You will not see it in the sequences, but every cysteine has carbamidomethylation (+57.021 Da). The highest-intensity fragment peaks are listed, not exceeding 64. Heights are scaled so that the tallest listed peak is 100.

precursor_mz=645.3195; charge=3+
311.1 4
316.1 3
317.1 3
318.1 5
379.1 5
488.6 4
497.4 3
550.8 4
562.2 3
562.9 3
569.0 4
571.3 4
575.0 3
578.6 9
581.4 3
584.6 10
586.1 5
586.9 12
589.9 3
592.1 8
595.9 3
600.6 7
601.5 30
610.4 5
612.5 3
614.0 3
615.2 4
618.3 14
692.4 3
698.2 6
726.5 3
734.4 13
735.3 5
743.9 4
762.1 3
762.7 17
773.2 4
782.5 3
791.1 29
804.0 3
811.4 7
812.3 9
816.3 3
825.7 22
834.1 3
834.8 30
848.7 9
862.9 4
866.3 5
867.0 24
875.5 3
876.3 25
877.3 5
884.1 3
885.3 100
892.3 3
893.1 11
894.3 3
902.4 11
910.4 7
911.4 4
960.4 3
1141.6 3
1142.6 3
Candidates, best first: {"MASSSNRKLPQPPEGSTF": "98%"}
Chemical formula: C82H132N24O28S
Monoisotopic mass: 1932.9364 Da
Precursor mass error: +0.2 ppm
Share of listed intensity explained: 46%
Bond coverage: 5 of 17
Protein match: Ubiquitin-conjugating enzyme spm2 (spm2, O74983)
Species: Schizosaccharomyces pombe
Neutral mass: 1932.937 Da
Specificity: one end was not made by the enzyme
Ions assigned: 734.4 y7 or b7, 762.7 b14 2+, 791.1 b15 2+, 825.7 b16-H2O 2+, 834.8 b16 2+, 876.3 b17-H2O 2+, 885.3 b17 2+, 893.1 y17-H2O 2+, 902.4 y17 2+

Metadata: Biological source: Schizosaccharomyces pombe OY26. Sample conditions: strain: oy26; material: whole cell lysate; extract: in-gel digest with GluC. Proteolysis was carried out with Glu-C. For these measurements the instrument was LTQ Orbitrap Elite and fragmentation was done by CID. Fragment tolerance: 0.5 m/z.